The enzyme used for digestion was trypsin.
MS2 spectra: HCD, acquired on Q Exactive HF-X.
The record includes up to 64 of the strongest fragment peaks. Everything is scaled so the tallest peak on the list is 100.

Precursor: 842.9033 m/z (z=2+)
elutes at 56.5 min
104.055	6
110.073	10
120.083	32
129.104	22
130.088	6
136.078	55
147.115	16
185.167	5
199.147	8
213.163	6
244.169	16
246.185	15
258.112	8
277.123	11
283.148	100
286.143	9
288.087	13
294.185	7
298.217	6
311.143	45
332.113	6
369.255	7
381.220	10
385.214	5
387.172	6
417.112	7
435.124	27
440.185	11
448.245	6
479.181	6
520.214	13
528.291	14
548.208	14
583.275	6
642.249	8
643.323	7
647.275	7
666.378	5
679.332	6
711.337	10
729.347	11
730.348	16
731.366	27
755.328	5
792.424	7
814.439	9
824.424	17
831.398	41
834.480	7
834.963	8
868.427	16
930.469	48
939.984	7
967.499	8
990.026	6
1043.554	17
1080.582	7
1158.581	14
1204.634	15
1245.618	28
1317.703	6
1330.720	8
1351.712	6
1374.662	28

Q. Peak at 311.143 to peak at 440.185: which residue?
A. The gap equals 129.042 and corresponds to glutamate (E), which has a residue mass of 129.043.

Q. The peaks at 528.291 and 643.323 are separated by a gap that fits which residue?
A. They sit 115.032 apart, and that matches aspartate (D) (residue mass 115.027).

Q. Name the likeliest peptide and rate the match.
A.
* YFESDIVTSDFSFK	99%

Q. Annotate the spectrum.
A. 120.083 (imm. F) | 129.104 (y1-H2O) | 130.088 (y1-NH3) | 136.078 (imm. Y) | 147.115 (y1) | 185.167 (int. IV-CO) | 213.163 (int. IV) | 277.123 (int. FE) | 283.148 (a2) | 294.185 (y2) | 311.143 (b2) | 332.113 (int. ESD) | 381.220 (y3) | 440.185 (b3) | 479.181 (int. FESD) | 528.291 (y4) | 642.249 (b5) | 643.323 (y5) | 730.348 (y6) | 755.328 (b6) | 831.398 (y7) | 930.469 (y8) | 1043.554 (y9) | 1158.581 (y10) | 1245.618 (y11) | 1374.662 (y12)
Probably co-isolated: DGDM[Oxidation]IVIDGLEGDVLVHPADSDVK [z=3] - 246.185 (y2) | 288.087 (b3) | 435.124 (b4) | 448.245 (y4) | 548.208 (b5) | 647.275 (b6) | 731.366 (y7) | 868.427 (y8) | 967.499 (y9) | 1080.582 (y10)